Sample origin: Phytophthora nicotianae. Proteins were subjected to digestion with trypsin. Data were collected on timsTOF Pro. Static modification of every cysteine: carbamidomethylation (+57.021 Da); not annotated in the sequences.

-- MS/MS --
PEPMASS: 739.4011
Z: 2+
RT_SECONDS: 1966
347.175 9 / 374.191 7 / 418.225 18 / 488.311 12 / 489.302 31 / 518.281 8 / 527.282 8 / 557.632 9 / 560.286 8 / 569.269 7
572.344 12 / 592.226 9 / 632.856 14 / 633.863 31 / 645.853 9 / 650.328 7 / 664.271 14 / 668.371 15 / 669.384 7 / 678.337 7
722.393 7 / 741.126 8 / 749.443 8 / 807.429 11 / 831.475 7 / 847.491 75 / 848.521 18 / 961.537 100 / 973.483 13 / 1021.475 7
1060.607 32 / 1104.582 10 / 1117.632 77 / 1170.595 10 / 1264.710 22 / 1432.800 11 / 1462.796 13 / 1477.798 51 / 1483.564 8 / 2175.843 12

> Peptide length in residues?
Residue count: 14.

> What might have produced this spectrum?
AAAFGVNPYVIVEK (prob. 99%)

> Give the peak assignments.
488.311 -> y4, 847.491 -> y7, 961.537 -> y8, 1060.607 -> y9, 1117.632 -> y10, 1264.710 -> y11, 632.856 -> y11^2, 668.371 -> y12^2, 973.483 -> b10-NH3, 347.175 -> internal AAFG, 572.344 -> internal PYVIV

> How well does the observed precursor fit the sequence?
The calculated value is m/z 739.4061, and the resulting error is -6.8 ppm.

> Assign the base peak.
m/z: 961.537 | Ion: y8 | Description: the last 8 residues (NPYVIVEK), charge 1+